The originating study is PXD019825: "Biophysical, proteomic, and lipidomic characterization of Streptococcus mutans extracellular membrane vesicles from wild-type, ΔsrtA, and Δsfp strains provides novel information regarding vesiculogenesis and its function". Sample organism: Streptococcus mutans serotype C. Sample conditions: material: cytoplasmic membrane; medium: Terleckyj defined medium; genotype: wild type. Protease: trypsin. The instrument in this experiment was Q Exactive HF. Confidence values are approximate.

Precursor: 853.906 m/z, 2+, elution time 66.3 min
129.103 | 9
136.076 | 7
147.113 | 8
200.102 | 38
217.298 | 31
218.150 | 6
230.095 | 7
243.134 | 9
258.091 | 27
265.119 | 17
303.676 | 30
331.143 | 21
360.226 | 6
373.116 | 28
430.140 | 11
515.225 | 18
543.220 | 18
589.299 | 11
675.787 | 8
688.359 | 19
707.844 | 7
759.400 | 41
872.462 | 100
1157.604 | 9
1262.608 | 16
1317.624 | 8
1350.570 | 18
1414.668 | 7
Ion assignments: y8 759.400 | internal PC[Carbamidomethyl]D 373.116 | y7 688.359 | internal PC[Carbamidomethyl]DGL 543.220 | a2 265.119 | internal PC[Carbamidomethyl]DG 430.140 | y6 589.299 | y12 1157.604 | y1-H2O 129.103 | y13 1317.624 | y1 147.113 | y14²⁺ 707.844 | imm Y 136.076 | y4 360.226 | y2 218.150
Suggested sequence: EYPC[Carbamidomethyl]DGLIAVNDAAAK, secure
Modified residues: carbamidomethylation on C4
Elemental formula: C73H115N19O26S
Calculated monoisotopic mass: 1705.7981 Da
Backbone bonds with an ion: 9 of 15
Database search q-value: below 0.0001
Protein's organism: Streptococcus mutans
Neutral mass: 1705.797 Da
Order not shown by the fragments: E1-Y2, D5-I8, N11-D12